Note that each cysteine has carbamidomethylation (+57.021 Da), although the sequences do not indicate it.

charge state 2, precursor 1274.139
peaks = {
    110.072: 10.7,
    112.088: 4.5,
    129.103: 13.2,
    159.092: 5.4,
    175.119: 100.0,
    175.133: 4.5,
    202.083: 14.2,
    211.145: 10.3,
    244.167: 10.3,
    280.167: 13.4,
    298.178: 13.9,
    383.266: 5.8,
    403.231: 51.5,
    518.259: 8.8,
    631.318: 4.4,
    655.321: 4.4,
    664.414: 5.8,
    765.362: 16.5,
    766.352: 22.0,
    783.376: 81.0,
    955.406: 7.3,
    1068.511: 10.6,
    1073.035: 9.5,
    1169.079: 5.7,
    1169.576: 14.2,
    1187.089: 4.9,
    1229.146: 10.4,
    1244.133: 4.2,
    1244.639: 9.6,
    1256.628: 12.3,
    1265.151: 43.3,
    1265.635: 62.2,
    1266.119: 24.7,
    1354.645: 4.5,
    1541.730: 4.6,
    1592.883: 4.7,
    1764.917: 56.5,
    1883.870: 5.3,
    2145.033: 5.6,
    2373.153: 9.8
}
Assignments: y1 +R (175.119) | y3 +ID (403.231) | y4 +D (518.259) | y5 +H (655.321) | y6 +Q (783.376) | y9 +LGD (1068.511) | y13 (1541.730) | y16 +PNM (1883.870) | y20^2+ (1169.079) | b2 +LP (211.145) | b3 +S (298.178) | b6 +IPR (664.414) | b14 (1592.883) | b16 +GD (1764.917) | b19^2+ +QHD (1073.035) | b21 +ID (2373.153) | b21^2+ (1187.089) | y6-18 (765.362) | y6-17 (766.352) | b3-18 (280.167) | prec-18^2+ (1265.151) | prec-17^2+ (1265.635) | immonium H (110.072) | immonium R-17 (112.088) | y20^2+ isotope (1169.576)
Candidates:
1. LPSIPRPNMSICILGDQHDIDR	99%
Molecular formula: C108H179N33O34S2 | Monoisotopic mass: 2546.2734 Da | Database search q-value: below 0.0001 | Protein match: Large ribosomal subunit protein uL1 (crp-74, Q7RZS0) | Species: Neurospora crassa | Precursor neutral mass: 2546.263 Da

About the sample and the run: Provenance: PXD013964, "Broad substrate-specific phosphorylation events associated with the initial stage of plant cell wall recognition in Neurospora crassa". Sample species: Neurospora crassa. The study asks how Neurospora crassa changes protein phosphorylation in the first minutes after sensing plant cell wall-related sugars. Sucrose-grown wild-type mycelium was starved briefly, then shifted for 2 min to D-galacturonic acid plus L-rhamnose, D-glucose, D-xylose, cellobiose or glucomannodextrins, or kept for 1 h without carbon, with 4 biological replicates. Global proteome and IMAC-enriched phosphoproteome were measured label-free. Sample conditions: strain: FGSC 2489; genotype: wild type; medium: Vogel's salts, pre-grown on 2% sucrose; treatment: D-galacturonic acid + L-rhamnose; dose: 1 mM each; time: 2 minute. The peptides come from proteins digested with trypsin. Acquisition instrument: Q Exactive.